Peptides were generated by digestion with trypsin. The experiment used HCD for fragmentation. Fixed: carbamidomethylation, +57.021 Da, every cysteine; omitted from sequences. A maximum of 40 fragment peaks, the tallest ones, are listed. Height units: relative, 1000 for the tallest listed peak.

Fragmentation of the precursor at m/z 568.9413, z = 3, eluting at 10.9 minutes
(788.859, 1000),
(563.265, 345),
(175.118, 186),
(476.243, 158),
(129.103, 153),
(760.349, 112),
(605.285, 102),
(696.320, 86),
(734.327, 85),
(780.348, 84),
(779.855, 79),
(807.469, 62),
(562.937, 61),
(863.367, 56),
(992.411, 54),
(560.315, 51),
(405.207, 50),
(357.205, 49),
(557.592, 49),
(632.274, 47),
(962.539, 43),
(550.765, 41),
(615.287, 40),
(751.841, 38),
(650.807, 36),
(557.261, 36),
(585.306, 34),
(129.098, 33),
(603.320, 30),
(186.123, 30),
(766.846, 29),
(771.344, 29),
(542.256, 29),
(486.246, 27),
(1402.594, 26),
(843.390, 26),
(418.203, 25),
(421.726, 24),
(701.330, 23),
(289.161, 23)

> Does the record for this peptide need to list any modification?
Negative.

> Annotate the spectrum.
y1+ +R: 175.118
y3+ +TE: 405.207
y4+ +A: 476.243
y5+ +E: 605.285
y6+ +E: 734.327
y7+ +E: 863.367
y8+ +E: 992.411
y10++ +RD: 632.274
y11++ +K: 696.320
y12++ +Q: 760.349
y13++ +G: 788.859
b2+ +KG: 186.123
b6++: 357.205
b7++ +E: 421.726
b8++ +E: 486.246
b9++ +E: 550.765
b10++ +E: 615.287
b11++ +A: 650.807
b12++ +T: 701.330
y12-NH3++: 751.841
y13-H2O++: 779.855
y13-NH3++: 780.348
b9-NH3++: 542.256
prec-H2O+++: 562.937
prec-NH3+++: 563.265

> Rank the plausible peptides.
KGQKRDEEEEATER
Est. probability: 99%
Other possibilities: none close

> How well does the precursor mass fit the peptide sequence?
Calc. m/z 568.9431, error -3.2 ppm.

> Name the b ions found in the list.
b2, b6, b7, b8, b9, b10, b11 and b12.

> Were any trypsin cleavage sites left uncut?
Missed cleavage count: 3; located after K1, K4 and R5.

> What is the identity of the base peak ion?
At m/z 788.859 the ion is y13++, which denotes the last 13 residues (GQKRDEEEEATER), charge 2+.